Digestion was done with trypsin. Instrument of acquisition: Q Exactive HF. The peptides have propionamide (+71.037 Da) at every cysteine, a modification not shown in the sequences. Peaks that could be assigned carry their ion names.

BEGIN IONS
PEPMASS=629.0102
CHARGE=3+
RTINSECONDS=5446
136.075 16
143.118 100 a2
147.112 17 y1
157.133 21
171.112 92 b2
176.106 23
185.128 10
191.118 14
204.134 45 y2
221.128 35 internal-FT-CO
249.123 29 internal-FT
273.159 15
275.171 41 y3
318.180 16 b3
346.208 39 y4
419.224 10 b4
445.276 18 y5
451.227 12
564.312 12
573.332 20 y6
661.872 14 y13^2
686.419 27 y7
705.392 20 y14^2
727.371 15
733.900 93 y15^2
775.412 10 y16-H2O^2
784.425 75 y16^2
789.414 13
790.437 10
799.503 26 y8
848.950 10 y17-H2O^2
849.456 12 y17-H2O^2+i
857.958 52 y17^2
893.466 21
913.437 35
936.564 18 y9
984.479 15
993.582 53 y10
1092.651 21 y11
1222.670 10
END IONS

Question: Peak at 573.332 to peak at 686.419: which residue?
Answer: For a gap of 113.087, the match is leucine or isoleucine (L/I), with residue mass 113.084.

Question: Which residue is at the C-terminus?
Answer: K = lysine.

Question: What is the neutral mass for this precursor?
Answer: With 1.00728 as the proton mass, (m/z − 1.00728) × 3 = 1884.009 Da.

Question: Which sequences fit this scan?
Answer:
1. VAFTGSTEVGHLIQVAAGK, 0.99

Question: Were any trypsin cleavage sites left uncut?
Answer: No missed sites.

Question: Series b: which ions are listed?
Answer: b2, b3 and b4.

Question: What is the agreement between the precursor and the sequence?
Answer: Calculation gives m/z 629.0108, hence an error of -0.9 ppm.